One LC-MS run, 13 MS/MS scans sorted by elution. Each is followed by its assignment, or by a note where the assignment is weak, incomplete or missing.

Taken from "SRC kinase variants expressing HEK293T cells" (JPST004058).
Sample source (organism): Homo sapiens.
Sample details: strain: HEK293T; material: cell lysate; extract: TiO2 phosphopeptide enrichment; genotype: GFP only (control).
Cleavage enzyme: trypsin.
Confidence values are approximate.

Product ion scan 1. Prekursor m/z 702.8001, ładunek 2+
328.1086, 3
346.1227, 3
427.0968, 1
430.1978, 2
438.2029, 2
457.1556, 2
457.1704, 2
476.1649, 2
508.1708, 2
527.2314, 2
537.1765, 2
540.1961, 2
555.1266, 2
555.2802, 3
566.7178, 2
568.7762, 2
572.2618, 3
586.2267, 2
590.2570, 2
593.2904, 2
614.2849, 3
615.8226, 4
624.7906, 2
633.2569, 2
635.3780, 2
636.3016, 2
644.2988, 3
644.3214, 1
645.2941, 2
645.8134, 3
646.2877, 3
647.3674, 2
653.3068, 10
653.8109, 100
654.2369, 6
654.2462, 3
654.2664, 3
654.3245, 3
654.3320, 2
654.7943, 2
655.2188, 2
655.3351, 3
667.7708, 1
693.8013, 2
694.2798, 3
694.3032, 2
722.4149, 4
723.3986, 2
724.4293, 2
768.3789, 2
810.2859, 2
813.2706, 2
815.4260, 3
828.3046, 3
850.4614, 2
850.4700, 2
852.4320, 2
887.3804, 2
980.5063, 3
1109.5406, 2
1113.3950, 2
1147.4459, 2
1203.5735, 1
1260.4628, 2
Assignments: 328.1086: b3-H3PO4, 457.1556: b4-H3PO4, 555.1266: b4, 635.3780: y6, 653.8109: parent-H3PO4++, 693.8013: parent-H2O++, 694.2798: parent-NH3++, 694.3032: parent-H2O++ 13C, 722.4149: y7, 850.4614: y8
Possible identities:
* S[Phospho]EEEQSSSSVKK, 90%

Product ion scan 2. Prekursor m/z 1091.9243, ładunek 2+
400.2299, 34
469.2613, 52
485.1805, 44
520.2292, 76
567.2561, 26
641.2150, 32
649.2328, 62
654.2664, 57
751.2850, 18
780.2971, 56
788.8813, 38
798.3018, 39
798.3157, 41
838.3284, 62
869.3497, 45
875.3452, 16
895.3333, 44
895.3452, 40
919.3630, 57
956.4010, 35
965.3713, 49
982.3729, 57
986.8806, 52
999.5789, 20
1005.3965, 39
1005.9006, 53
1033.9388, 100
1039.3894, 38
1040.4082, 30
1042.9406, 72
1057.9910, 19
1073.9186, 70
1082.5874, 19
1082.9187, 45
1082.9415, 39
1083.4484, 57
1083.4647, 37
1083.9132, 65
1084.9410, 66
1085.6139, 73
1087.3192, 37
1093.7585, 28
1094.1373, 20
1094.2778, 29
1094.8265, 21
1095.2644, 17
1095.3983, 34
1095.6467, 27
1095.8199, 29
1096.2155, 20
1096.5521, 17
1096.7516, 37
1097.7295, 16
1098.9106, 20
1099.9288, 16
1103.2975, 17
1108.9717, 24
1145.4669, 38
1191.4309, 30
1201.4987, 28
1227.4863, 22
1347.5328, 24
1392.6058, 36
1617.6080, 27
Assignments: 400.2299: y4, 654.2664: y6, 751.2850: b9, 780.2971: y8-H2O, 798.3157: y8, 838.3284: b10, 869.3497: y9, 895.3333: b11, 919.3630: y21++, 956.4010: y10, 982.3729: b12, 1039.3894: b13, 1040.4082: y11-NH3, 1042.9406: parent-H3PO4++, 1082.9187: parent-H2O++, 1201.4987: y13, 1227.4863: b15
Possible identities:
* SSGNSSSSGSGSGSTSAGSSS[Phospho]PGAR, 65%
* SSGNSSSSGSGSGSTSAGSS[Phospho]SPGAR, 15%
* SSGNSSSSGSGSGSTSAGS[Phospho]SSPGAR, 10%

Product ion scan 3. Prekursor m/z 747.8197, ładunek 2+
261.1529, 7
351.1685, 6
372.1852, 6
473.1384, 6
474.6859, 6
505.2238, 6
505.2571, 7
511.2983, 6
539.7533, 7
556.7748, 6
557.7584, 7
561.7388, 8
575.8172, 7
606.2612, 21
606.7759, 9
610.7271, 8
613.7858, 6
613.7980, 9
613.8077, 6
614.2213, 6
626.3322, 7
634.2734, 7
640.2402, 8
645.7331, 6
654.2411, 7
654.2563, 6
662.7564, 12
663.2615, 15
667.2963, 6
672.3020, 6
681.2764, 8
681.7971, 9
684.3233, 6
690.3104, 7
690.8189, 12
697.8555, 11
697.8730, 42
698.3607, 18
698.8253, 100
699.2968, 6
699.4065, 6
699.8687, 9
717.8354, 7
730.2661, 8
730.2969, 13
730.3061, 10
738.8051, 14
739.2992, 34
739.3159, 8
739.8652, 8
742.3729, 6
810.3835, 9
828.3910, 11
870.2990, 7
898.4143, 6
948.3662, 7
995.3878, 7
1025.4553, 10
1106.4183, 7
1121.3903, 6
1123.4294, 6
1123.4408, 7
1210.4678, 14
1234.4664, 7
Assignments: 261.1529: y2, 372.1852: b4, 511.2983: y4, 626.3322: y5, 654.2411: y11-NH3++, 662.7564: y11++, 663.2615: y11++ 13C, 698.8253: parent-H3PO4++, 738.8051: parent-H2O++, 739.2992: parent-NH3++, 810.3835: y7-H2O, 828.3910: y7, 995.3878: y8, 1025.4553: y9-H3PO4, 1106.4183: y9-NH3, 1121.3903: b10, 1123.4408: y9, 1210.4678: y10, 1234.4664: b11
Possible identities:
* GLNSQS[Phospho]SDDHLNK, 75%
* GLNSQSS[Phospho]DDHLNK, 20%

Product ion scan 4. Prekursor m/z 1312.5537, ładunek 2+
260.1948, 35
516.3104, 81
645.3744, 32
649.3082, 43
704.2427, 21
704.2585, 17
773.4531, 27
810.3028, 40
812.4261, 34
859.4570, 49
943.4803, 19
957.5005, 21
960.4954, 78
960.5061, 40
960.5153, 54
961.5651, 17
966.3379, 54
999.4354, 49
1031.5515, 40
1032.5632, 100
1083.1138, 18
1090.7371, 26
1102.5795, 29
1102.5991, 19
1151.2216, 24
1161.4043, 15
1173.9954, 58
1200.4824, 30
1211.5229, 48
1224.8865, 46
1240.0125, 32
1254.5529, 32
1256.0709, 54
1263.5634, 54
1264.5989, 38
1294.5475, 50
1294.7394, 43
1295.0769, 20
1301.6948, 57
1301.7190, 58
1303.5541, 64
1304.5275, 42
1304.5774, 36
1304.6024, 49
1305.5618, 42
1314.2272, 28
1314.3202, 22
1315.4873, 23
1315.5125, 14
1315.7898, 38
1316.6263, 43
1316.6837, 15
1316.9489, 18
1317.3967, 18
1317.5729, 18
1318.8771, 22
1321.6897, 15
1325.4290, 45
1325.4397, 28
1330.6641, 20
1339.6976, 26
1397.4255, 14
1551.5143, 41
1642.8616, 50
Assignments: 260.1948: y2, 516.3104: y4, 704.2585: b7-H2O, 859.4570: y7, 943.4803: y8-NH3, 960.5153: y8, 1031.5515: y9, 1102.5795: y10, 1211.5229: y23++, 1263.5634: parent-H3PO4++, 1303.5541: parent-H2O++
Possible identities:
* MAEESSSSSSSSS[Phospho]PTAATSQQQQLK, 45%
* MAEESSSSSSSS[Phospho]SPTAATSQQQQLK, 15%
* MAEESSSSSSS[Phospho]SSPTAATSQQQQLK, 5%
* MAEESSSSSS[Phospho]SSSPTAATSQQQQLK, 5%

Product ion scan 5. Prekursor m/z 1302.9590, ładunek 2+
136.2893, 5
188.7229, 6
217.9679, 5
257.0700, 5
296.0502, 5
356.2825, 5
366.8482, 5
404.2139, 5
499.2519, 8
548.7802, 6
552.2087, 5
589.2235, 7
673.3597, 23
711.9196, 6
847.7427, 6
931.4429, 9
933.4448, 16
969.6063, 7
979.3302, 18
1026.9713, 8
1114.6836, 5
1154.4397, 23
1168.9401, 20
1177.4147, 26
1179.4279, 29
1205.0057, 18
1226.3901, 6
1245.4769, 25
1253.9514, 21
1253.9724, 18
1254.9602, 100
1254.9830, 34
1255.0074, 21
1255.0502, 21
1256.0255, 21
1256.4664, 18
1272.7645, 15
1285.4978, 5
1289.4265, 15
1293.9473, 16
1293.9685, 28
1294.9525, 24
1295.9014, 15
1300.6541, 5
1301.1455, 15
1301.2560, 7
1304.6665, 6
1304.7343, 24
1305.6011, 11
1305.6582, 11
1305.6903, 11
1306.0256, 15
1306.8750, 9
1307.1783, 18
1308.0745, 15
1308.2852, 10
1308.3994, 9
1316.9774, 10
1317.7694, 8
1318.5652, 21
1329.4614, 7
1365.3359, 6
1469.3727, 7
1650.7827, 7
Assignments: 673.3597: y6, 931.4429: y8, 1168.9401: y19++, 1253.9724: parent-H3PO4++, 1293.9473: parent-H2O++, 1318.5652: y11
Possible identities:
* S[Phospho]TDEY[Phospho]SEADEEEEEEEGKPSR, 20%
* S[Phospho]TDEYS[Phospho]EADEEEEEEEGKPSR, 20%
* S[Phospho]T[Phospho]DEYSEADEEEEEEEGKPSR, 10%

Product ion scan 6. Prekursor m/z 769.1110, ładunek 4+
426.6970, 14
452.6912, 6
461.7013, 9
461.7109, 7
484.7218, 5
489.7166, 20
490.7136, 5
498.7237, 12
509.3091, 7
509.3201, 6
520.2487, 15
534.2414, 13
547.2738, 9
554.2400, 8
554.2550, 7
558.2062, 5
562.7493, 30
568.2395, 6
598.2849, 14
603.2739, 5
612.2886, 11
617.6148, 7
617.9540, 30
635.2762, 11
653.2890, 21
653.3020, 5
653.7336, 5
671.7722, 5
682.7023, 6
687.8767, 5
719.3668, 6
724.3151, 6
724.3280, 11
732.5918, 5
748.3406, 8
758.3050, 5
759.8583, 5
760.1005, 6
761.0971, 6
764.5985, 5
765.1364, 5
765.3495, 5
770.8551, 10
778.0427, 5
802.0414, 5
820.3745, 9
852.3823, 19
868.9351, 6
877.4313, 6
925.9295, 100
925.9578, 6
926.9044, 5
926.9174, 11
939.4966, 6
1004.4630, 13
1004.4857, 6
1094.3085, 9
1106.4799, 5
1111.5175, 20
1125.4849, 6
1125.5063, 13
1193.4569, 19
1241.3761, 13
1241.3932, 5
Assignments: 426.6970: b8++, 461.7013: b9-NH3++, 489.7166: b10-H2O++, 498.7237: b10++, 509.3091: y5, 520.2487: b5-H2O, 534.2414: b11++, 554.2400: b12-NH3++, 562.7493: b12++, 603.2739: b13-H2O++, 612.2886: b13++, 617.6148: y17+++, 635.2762: b6-H2O, 653.2890: b6, 724.3280: b7, 764.5985: parent-H2O++++, 820.3745: y15++, 852.3823: b8, 925.9295: y17++, 1106.4799: b12-H2O, 1111.5175: y22++
Possible identities:
* EHASIDAQSGAGVPNPSTSAS[Phospho]PKKS[Phospho]PPPAK, 55%
* EHASIDAQSGAGVPNPSTS[Phospho]ASPKKS[Phospho]PPPAK, 5%
* EHASIDAQSGAGVPNPSTS[Phospho]AS[Phospho]PKKSPPPAK, 5%
* EHASIDAQSGAGVPNPS[Phospho]TSAS[Phospho]PKKSPPPAK, 5%

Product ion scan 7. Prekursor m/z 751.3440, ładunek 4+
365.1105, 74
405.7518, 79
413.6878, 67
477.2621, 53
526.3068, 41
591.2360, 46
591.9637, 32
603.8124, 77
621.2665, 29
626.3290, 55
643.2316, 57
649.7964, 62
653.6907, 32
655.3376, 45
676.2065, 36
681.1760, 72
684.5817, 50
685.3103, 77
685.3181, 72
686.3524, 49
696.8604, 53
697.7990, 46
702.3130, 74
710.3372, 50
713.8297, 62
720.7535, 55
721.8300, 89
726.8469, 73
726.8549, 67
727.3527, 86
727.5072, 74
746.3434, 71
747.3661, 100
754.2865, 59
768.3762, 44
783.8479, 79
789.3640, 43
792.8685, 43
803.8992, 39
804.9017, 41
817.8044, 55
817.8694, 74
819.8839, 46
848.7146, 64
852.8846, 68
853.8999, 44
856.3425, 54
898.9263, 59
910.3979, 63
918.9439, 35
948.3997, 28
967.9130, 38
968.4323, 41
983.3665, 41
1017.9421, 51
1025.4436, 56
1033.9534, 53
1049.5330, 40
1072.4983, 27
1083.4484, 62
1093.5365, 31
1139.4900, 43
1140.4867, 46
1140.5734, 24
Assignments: 413.6878: y7++, 477.2621: b8++, 626.3290: b5, 649.7964: b11++, 685.3181: b12++, 713.8297: b13++, 726.8469: parent-H3PO4++++, 768.3762: y15-H3PO4++, 783.8479: b15-H2O++, 792.8685: b15++, 803.8992: y16-H3PO4++, 852.8846: y16++, 910.3979: y17++, 918.9439: y18-H3PO4++, 967.9130: y18++, 1025.4436: y19++, 1033.9534: y20-H3PO4++, 1139.4900: y21++
Possible identities:
* RKPEDVLDDDDAGSAPLKS[Phospho]SGQHQNDK, 45%
* RKPEDVLDDDDAGSAPLKSS[Phospho]GQHQNDK, 40%

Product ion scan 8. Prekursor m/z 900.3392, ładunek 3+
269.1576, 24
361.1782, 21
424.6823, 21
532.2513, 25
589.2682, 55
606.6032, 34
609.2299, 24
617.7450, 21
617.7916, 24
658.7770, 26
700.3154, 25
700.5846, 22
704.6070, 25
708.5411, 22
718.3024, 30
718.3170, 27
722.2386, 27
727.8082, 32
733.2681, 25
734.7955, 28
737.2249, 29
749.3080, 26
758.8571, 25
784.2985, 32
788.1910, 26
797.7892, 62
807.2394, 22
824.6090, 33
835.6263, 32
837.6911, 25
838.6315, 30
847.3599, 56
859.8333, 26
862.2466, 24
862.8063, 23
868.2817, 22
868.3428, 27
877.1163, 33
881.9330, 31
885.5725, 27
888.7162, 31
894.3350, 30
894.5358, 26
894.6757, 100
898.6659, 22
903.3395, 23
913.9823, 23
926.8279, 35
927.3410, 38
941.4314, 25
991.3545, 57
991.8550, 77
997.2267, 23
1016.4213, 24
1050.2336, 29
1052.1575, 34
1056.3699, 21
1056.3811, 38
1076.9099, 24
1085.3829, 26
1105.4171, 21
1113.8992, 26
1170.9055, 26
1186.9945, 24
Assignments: 361.1782: y3, 532.2513: y6, 589.2682: y7, 609.2299: y12-NH3++, 617.7450: y12++, 718.3170: y8, 733.2681: b13++, 797.7892: b14++, 847.3599: y9, 894.3350: parent-H2O+++, 894.6757: parent-NH3+++, 926.8279: b16++, 927.3410: y17-H3PO4++, 991.3545: b17++, 991.8550: b17++ 13C
Possible identities:
* KAGPLGGS[Phospho]S[Phospho]YEEEEEEEEGGGGGER, 45%
* KAGPLGGS[Phospho]SY[Phospho]EEEEEEEEGGGGGER, 20%
* KAGPLGGSS[Phospho]Y[Phospho]EEEEEEEEGGGGGER, 20%

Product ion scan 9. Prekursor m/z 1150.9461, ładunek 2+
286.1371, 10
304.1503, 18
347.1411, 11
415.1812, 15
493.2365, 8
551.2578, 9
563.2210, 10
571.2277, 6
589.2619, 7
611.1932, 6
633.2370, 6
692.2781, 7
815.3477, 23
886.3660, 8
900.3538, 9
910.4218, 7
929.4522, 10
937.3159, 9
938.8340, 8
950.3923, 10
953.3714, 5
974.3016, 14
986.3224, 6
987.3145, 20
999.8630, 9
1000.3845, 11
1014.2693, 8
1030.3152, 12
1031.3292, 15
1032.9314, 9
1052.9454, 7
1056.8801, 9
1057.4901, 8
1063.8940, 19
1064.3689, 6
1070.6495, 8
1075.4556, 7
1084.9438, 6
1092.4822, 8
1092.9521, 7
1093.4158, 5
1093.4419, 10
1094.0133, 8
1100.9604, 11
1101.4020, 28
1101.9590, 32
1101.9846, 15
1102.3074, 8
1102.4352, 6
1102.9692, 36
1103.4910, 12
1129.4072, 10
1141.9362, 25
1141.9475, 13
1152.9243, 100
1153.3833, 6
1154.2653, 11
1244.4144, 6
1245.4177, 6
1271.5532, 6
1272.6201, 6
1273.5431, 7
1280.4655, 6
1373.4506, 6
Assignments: 815.3477: b8, 1057.4901: b10, 1101.9590: parent-H3PO4++, 1129.4072: y8, 1141.9475: parent-H2O++, 1244.4144: y9, 1245.4177: y9 13C, 1273.5431: b12
Possible identities:
* [Gln->pyro-Glu]-QAFDDAIAELDTLNEDS[Phospho]Y[Phospho]K, 25%
* [Gln->pyro-Glu]-QAFDDAIAELDT[Phospho]LNEDS[Phospho]YK, 25%
* [Gln->pyro-Glu]-QAFDDAIAELDT[Phospho]LNEDSY[Phospho]K, 5%

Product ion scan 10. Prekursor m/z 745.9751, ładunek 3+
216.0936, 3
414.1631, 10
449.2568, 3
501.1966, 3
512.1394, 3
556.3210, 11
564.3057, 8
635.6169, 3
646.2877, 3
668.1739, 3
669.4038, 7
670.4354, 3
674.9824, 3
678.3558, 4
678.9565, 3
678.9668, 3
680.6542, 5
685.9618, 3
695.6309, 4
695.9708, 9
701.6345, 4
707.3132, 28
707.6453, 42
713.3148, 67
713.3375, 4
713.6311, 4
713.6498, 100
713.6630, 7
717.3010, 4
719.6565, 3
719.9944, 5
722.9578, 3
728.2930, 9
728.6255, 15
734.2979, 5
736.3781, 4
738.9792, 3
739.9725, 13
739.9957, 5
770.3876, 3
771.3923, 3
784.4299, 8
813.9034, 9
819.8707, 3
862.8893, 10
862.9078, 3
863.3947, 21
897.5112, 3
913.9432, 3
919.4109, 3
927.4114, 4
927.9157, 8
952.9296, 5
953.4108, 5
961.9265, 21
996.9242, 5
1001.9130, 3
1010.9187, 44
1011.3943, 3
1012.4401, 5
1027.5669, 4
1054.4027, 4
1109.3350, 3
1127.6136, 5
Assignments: 216.0936: b2, 414.1631: b4-H3PO4, 449.2568: y8++, 501.1966: b5-H3PO4, 512.1394: b4, 556.3210: y5, 564.3057: y10++, 669.4038: y6, 678.3558: y12++, 713.3148: parent-H3PO4+++, 713.6498: parent-H3PO4+++ 13C, 739.9725: parent-H2O+++, 770.3876: y14-H3PO4++, 784.4299: y7, 813.9034: y15-H3PO4++, 862.8893: y15++, 897.5112: y8, 927.4114: y16++, 927.9157: y16++ 13C, 961.9265: y17-H3PO4++, 1001.9130: y17-H2O++, 1010.9187: y17++, 1127.6136: y10
Possible identities:
* SQS[Phospho]ESS[Phospho]DEVTELDLSHGKK, 95%

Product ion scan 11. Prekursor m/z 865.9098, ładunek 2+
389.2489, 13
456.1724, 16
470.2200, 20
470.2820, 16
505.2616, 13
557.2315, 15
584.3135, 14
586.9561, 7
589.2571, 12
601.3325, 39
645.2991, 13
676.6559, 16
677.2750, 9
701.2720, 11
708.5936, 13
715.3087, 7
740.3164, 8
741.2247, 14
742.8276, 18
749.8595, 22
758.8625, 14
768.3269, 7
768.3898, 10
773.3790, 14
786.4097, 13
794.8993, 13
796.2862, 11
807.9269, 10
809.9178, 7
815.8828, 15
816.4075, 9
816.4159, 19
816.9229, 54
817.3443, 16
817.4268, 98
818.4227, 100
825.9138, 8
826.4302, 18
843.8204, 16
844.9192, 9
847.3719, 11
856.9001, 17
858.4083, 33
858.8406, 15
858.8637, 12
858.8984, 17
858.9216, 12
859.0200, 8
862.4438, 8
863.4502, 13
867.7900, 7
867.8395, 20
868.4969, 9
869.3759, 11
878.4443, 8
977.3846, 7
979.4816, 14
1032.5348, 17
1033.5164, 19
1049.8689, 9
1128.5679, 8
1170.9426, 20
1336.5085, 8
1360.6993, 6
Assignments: 389.2489: y3, 557.2315: b9-NH3++, 601.3325: y5, 645.2991: y10++, 749.8595: y12-H2O++, 758.8625: y12++, 768.3269: y6, 816.9229: parent-H3PO4++, 817.4268: parent-H3PO4++ 13C, 856.9001: parent-H2O++, 862.4438: b7, 869.3759: y7
Possible identities:
* VDNLTYRTS[Phospho]PDTLR, 85%

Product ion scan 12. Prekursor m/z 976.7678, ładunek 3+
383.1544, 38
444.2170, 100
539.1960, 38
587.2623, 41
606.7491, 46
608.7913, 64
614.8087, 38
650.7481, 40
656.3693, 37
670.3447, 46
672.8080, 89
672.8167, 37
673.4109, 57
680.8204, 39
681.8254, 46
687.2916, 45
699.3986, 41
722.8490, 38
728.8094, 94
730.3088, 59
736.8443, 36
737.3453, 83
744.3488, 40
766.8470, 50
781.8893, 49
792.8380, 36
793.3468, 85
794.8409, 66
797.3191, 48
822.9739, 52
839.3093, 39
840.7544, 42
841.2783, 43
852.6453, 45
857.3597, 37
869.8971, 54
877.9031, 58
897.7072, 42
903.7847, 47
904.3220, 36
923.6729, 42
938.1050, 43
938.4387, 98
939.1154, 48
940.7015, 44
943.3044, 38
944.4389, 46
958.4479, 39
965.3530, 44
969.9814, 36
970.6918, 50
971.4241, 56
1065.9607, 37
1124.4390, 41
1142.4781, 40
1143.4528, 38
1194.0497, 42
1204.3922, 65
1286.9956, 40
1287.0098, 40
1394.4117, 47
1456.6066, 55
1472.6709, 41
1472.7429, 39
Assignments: 444.2170: y4, 606.7491: y11++, 670.3447: b6, 672.8080: b12++, 728.8094: y13++, 736.8443: b13++, 792.8380: y14++, 797.3191: y7, 857.3597: y15++, 958.4479: b17++, 1124.4390: y10-NH3, 1194.0497: b22-H3PO4++, 1456.6066: y13, 1472.6709: b13
Possible identities:
* SEPVKEESSELEQPFAQDTS[Phospho]SVGPDR, 60%
* SEPVKEESSELEQPFAQDTSS[Phospho]VGPDR, 25%
* SEPVKEESSELEQPFAQDT[Phospho]SSVGPDR, 5%

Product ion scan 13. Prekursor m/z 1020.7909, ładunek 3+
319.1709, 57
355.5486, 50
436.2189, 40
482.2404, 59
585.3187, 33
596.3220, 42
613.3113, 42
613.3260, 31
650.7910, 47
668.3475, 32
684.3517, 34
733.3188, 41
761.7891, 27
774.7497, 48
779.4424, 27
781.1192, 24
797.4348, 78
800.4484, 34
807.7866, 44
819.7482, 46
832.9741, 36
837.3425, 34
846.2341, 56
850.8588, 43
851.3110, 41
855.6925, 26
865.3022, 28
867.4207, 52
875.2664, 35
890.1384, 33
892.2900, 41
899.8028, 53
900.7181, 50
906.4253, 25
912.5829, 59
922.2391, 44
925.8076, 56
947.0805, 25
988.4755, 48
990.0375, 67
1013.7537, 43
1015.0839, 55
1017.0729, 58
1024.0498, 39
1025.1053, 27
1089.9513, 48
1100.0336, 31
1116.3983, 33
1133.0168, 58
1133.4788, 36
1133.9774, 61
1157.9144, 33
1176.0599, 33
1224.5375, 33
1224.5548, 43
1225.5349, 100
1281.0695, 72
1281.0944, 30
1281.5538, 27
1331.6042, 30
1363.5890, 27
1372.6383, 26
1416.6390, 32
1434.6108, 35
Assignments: 613.3260: b6, 684.3517: b7, 779.4424: b8-H2O, 797.4348: b8, 837.3425: y15++, 1116.3983: y9, 1224.5375: y23++, 1224.5548: b24-H2O++, 1281.0695: y24++, 1331.6042: b26++, 1416.6390: y27++, 1434.6108: b28-H2O++
Possible identities:
* EVGDVIALSDITSSGAADRSQEPS[Phospho]PVGS[Phospho]R, 40%
* EVGDVIALSDITSSGAADRS[Phospho]QEPS[Phospho]PVGSR, 35%